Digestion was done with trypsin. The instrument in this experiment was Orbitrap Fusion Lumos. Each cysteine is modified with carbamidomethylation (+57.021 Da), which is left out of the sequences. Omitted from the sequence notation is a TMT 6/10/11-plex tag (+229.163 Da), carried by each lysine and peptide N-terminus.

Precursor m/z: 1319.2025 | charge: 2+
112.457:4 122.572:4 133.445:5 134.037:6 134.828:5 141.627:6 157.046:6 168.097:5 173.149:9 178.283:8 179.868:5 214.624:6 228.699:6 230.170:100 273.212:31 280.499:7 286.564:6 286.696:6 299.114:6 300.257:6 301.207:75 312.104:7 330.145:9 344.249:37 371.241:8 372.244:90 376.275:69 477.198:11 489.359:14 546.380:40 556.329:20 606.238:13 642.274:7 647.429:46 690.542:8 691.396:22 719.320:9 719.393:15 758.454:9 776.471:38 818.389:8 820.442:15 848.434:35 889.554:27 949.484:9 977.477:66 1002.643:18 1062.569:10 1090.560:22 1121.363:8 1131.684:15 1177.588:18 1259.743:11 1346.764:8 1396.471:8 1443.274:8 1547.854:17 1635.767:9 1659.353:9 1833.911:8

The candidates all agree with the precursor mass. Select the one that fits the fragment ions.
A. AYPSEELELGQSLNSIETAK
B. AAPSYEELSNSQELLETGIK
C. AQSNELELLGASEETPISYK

Answer: B, AAPSYEELSNSQELLETGIK.

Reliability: 99%
Annotated peaks: 230.170: cleaved tag; 372.244: b2+; 301.207: b1+; 376.275: y1+; 977.477: b7+; 647.429: y4+; 546.380: y3+; 776.471: y5+; 344.249: a2+; 848.434: b6+; 273.212: a1+; 889.554: y6+; 691.396: a5+; 1090.560: b8+; 556.329: b4+; 1002.643: y7+; 1177.588: b9+; 1547.854: y12+; 1131.684: y8+; 719.393: b5+; 820.442: a6+; 489.359: y2+; 606.238: internal-PSYEE; 477.198: internal-PSYE; 1259.743: y9+; 1062.569: a8+; 758.454: y5-H2O+; 1635.767: b13+; 719.320: internal-PSYEEL; 949.484: a7+; 1346.764: y10+